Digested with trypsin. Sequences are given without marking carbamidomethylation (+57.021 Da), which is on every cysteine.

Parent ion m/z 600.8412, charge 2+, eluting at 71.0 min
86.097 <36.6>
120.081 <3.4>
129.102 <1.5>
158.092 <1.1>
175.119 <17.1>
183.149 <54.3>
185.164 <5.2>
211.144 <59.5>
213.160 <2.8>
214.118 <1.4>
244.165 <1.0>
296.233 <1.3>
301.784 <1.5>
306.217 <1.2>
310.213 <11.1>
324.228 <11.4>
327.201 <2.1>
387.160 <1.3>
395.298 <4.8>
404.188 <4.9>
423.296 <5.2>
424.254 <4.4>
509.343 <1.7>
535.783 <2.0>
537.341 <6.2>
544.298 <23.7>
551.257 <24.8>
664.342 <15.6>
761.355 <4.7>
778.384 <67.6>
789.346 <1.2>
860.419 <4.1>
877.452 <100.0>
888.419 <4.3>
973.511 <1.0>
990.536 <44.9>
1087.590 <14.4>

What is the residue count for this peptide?
Residue count: 10.

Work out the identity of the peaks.
y1 +R	175.119
y3 +ND	404.188
y4 +F	551.257
y5 +L	664.342
y6 +N	778.384
y7 +V	877.452
y8 +I	990.536
y9 +P	1087.590
y9++	544.298
b2 +LP	211.144
b3 +I	324.228
b4 +V	423.296
b5 +N	537.341
y1-NH3	158.092
y3-NH3	387.160
y6-NH3	761.355
y7-NH3	860.419
y8-NH3	973.511
y9-NH3++	535.783
b3-H2O	306.217
a2	183.149
a3	296.233
a4	395.298
a5	509.343
internal IV-CO	185.164
internal IV	213.160
internal VN	214.118
internal PIV	310.213
internal IVN	327.201
internal PIVN	424.254
Imm-L/I	86.097
Imm-F	120.081

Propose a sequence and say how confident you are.
LPIVNLFNDR [0.99]

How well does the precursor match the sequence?
Compared with the calculated m/z (600.8404), the error amounts to +1.3 ppm.